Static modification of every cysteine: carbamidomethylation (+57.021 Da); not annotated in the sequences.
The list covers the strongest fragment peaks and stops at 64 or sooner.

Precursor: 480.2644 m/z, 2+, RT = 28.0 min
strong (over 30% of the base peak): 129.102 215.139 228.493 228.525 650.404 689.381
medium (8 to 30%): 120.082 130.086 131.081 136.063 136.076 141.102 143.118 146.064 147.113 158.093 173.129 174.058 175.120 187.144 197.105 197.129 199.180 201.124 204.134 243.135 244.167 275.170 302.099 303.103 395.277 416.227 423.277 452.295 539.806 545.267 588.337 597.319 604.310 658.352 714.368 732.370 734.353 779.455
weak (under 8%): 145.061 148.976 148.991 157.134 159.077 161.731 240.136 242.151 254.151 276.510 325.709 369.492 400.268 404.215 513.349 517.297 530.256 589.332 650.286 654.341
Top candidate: KDQALEQK
Estimated confidence: 90%
Next best: none in contention
Mass error: +6.1 ppm | Explained intensity: 13% | Bond coverage: 5 of 7 | Stretches of unproven order: K1-Q3
Explained peaks: 129.102 y1-H2O, 130.086 y1-NH3, 147.113 y1, 275.170 y2, 404.215 y3, 517.297 y4, 588.337 y5

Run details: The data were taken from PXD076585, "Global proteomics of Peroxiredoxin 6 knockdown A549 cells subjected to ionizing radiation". In terms of species, the sample is from Homo sapiens. Sample details: strain: A549; material: cells. The peptides result from digestion with trypsin. The instrument in this experiment was Orbitrap Exploris 480; ions were fragmented by HCD.